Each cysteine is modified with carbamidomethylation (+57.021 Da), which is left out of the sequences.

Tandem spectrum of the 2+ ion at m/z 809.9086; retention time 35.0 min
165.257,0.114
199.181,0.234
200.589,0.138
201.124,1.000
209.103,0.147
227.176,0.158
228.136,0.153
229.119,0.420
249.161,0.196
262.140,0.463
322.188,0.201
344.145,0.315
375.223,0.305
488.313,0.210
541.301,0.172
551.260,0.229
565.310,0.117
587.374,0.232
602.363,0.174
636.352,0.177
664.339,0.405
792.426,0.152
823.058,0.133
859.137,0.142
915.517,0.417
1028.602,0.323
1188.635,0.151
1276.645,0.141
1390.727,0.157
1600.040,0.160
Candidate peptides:
1) DLDSCLNDVVIIDK - secure, 99%
PTMs: only the fixed ones
Intensity explained: 60%
Bonds covered: 9 of 13
Precursor neutral mass: 1617.803 Da
Residues the ladder does not order: D1-L2, N7-V9, D13-K14
Peak identities: 199.181 -> internal II-CO, 201.124 -> a2+, 227.176 -> internal II, 228.136 -> internal LN, 229.119 -> b2+, 262.140 -> y2+, 344.145 -> b3+, 375.223 -> y3+, 488.313 -> y4+, 587.374 -> y5+, 915.517 -> y8+, 1028.602 -> y9+, 1188.635 -> y10+

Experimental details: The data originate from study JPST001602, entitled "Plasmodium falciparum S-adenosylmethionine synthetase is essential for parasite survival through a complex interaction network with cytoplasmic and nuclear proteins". Sample details: organism: Plasmodium falciparum; strain: NF54; extract: streptavidin pull-down of biotinylated proteins; method: nanoLC-MS/MS Orbitrap Exploris 480 DDA positive mode. For digestion, trypsin was used. These are HCD spectra.